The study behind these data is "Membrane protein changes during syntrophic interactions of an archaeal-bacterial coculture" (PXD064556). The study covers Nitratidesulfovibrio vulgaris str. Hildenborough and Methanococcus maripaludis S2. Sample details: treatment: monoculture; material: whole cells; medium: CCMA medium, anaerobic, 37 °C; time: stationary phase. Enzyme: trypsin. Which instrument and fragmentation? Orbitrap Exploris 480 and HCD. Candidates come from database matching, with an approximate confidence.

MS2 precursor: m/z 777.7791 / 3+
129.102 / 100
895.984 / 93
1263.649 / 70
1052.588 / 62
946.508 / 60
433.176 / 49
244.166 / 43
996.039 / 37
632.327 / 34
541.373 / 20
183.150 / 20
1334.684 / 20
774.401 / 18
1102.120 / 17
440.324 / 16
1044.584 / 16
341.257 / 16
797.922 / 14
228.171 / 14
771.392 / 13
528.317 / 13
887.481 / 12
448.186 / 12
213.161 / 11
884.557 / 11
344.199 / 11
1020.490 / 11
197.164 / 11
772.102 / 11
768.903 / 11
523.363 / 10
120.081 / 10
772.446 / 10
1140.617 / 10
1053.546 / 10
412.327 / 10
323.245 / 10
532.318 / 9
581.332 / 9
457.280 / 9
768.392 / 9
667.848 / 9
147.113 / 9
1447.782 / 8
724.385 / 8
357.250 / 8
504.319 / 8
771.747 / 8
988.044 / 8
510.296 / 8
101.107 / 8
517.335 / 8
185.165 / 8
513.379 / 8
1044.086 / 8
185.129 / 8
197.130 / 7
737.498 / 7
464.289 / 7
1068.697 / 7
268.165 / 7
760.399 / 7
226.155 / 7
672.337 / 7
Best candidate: KVIVTPVFLAPGNHTERDIPK (near certain)
Molecular formula: C107H175N29O29 | Precursor error: +1.9 ppm | Intensity explained: 75% | Backbone bonds with an ion: 12 of 20 | Species: Methanococcus maripaludis | Precursor neutral mass: 2330.315 Da | Order not fixed by the main ion series: P6-V7, P11-D18
Interpreted peaks: 147.113 is y1; 244.166 is y2; 357.250 is y3; 1263.649 is y11; 632.327 is y11 2+; 1334.684 is y12; 667.848 is y12 2+; 1447.782 is y13; 724.385 is y13 2+; 797.922 is y14 2+; 895.984 is y16 2+; 946.508 is y17 2+; 996.039 is y18 2+; 1052.588 is y19 2+; 1102.120 is y20 2+; 228.171 is b2; 341.257 is b3; 440.324 is b4; 541.373 is b5; 737.498 is b7; 884.557 is b8; 1068.697 is b10; 988.044 is b18 2+; 1044.584 is b19 2+; 129.102 is y1-H2O; 226.155 is y2-H2O; 323.245 is b3-H2O; 523.363 is b5-H2O; 101.107 is a1; 412.327 is a4; 513.379 is a5; 772.102 is p-NH3 3+; 185.129 is internal-LA; 185.165 is internal-VI-CO; 197.130 is internal-PV; 213.161 is internal-VI; 344.199 is internal-PVF; 457.280 is internal-PVFL; 528.317 is internal-PVFLA; 120.081 is imm F